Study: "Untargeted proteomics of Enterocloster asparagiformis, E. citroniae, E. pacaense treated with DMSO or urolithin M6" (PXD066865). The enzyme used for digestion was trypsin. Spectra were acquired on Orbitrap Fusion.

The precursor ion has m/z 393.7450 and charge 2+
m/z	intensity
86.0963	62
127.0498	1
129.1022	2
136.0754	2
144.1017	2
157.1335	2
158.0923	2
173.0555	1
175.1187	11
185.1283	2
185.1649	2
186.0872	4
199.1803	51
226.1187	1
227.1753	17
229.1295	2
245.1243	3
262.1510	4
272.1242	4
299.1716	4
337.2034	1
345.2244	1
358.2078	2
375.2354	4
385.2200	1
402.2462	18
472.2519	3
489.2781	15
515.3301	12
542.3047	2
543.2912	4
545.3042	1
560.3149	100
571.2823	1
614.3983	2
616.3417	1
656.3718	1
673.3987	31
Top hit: ILANLSR
Posterior probability: 0.95
Other contenders: none
Calculated mass: 785.4759 Da
Backbone bonds with an ion: 6 of 6
Peaks accounted for: y1 +R = 175.1187 | y2 +S = 262.1510 | y3 +L = 375.2354 | y4 +N = 489.2781 | y5 +A = 560.3149 | y6 +L = 673.3987 | y6^2 = 337.2034 | b2 +IL = 227.1753 | y1-17 = 158.0923 | y2-17 = 245.1243 | y3-17 = 358.2078 | y4-17 = 472.2519 | y5-18 = 542.3047 | y5-17 = 543.2912 | y6-17 = 656.3718 | a2 = 199.1803 | internal-LA-28 = 157.1335 | internal-LA = 185.1283 | internal-AN = 186.0872 | internal-LAN = 299.1716 | Imm-L/I = 86.0963